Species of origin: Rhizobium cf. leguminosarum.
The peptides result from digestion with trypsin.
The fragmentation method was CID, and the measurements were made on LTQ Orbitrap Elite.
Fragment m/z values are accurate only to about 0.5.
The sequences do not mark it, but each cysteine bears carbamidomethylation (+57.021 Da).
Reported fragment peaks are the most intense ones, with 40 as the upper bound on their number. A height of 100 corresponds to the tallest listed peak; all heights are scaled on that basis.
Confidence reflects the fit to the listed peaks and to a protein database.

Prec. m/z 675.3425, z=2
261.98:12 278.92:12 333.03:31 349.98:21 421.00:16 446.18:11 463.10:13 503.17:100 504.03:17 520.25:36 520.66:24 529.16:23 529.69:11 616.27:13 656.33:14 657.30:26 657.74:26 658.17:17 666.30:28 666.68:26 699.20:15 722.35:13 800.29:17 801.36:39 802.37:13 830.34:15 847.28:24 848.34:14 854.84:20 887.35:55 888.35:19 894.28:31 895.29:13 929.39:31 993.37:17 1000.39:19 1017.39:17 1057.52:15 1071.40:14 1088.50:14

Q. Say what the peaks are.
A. y2 +SR = 261.98 | y3 +A = 333.03 | y4 +L = 446.18 | y5 +G = 503.17 | y6 +I = 616.27 | y8 +QG = 801.36 | y9 +Q = 929.39 | y10 +Q = 1057.52 | y10^2 = 529.16 | b3 +YEQ = 421.00 | b7 = 847.28 | b9 +GL = 1017.39 | b10 +A = 1088.50 | y10-H2O^2 = 520.25 | b7-NH3 = 830.34 | b9-NH3 = 1000.39 | b10-NH3 = 1071.40 | precursor-H2O^2 = 666.30 | y5 isotope = 504.03 | y8 isotope = 802.37 | b7 isotope = 848.34

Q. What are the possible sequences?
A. YEQQQGIGLASR (very high)

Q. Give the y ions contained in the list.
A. y2, y3, y4, y5, y6, y8, y9 and y10.

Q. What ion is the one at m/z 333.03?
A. That peak, m/z 333.03, is y3: the last 3 residues (ASR), charge 1+.

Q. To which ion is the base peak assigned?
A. It is y5 at m/z 503.17: the last 5 residues (GLASR), charge 1+.

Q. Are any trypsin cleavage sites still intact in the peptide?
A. Zero.